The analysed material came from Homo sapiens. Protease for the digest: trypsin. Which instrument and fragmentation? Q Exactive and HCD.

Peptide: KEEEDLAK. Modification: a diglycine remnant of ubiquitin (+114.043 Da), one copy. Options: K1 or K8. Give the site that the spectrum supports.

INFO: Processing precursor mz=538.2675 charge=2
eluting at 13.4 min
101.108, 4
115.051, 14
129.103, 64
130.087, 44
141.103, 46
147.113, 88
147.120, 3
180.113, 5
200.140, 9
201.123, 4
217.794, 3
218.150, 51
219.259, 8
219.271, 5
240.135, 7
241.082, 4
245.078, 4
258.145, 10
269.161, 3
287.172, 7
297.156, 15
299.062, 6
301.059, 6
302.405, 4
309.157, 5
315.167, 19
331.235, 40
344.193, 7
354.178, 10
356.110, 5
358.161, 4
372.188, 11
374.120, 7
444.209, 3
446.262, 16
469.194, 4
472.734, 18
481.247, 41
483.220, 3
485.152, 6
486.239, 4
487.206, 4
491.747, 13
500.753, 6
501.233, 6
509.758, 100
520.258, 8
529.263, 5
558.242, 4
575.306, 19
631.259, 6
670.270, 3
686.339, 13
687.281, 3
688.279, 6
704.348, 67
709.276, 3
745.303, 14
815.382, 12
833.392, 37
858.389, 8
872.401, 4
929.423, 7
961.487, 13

Position of the modification: K1. Written out: K(gg)EEEDLAK. The ions y1 at 147.113, y2 at 218.150 and y6 at 704.348 fit K1 and not K8.

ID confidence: firm
Ion assignments: 147.113 -> y1 | 218.150 -> y2 | 331.235 -> y3 | 446.262 -> y4 | 575.306 -> y5 | 704.348 -> y6 | 833.392 -> y7 | 372.188 -> b2 | 501.233 -> b3 | 745.303 -> b5 | 858.389 -> b6 | 929.423 -> b7 | 129.103 -> y1-H2O | 130.087 -> y1-NH3 | 200.140 -> y2-H2O | 201.123 -> y2-NH3 | 686.339 -> y6-H2O | 815.382 -> y7-H2O | 354.178 -> b2-H2O | 483.220 -> b3-H2O | 344.193 -> a2 | 529.263 -> precursor-H2O^2 | 245.078 -> int. ED | 356.110 -> int. EED-H2O | 358.161 -> int. EDL | 374.120 -> int. EED | 487.206 -> int. EEDL | 101.108 -> K immonium